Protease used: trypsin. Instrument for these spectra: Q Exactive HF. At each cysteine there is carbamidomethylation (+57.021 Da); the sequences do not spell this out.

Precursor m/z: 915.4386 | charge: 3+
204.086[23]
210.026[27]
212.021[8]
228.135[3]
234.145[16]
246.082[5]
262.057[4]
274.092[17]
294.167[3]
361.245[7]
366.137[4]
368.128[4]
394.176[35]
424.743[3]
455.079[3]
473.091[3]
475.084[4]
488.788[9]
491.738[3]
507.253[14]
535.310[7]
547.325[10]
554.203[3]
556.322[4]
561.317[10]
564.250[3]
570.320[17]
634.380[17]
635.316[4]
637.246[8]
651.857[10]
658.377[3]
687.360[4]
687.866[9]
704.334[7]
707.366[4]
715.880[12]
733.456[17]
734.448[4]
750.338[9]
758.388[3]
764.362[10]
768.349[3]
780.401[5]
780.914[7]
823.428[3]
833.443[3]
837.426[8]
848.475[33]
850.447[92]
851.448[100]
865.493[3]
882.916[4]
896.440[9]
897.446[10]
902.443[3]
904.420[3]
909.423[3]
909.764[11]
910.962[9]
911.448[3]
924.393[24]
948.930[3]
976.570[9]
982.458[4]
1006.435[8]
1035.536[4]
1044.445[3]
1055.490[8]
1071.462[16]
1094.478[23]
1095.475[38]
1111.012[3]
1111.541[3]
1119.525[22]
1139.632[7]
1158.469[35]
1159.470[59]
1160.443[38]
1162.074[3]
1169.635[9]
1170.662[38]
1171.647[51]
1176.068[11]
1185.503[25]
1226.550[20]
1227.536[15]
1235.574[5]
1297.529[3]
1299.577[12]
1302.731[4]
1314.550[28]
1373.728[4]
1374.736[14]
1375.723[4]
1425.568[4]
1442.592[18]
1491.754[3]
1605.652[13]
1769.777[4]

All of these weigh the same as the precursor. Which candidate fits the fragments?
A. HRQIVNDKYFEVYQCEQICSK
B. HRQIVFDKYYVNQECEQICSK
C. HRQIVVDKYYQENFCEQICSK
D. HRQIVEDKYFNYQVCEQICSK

Choice C (HRQIVVDKYYQENFCEQICSK). b and y ions matched: 14 for A, 14 for B, 29 for C and 14 for D.

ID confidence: very strong, 99%
Peak assignments:
  234.145 y2
  294.167 b2
  394.176 y3
  424.743 b7^2+
  488.788 b8^2+
  535.310 b4
  561.317 b9-H2O^2+
  570.320 b9^2+
  634.380 b5
  635.316 y5
  651.857 b10^2+
  707.366 b11-NH3^2+
  715.880 b11^2+
  733.456 b6
  764.362 y6
  780.401 b12^2+
  837.426 b13^2+
  848.475 b7
  902.443 b14-NH3^2+
  909.423 precursor-H2O^3+
  909.764 precursor-NH3^3+
  910.962 b14^2+
  924.393 y7
  976.570 b8
  982.458 b15-NH3^2+
  1006.435 y15^2+
  1055.490 b16^2+
  1071.462 y8
  1111.012 b17-NH3^2+
  1119.525 b17^2+
  1139.632 b9
  1176.068 b18^2+
  1185.503 y9
  1297.529 y10-NH3
  1314.550 y10
  1425.568 y11-NH3
  1442.592 y11
  1605.652 y12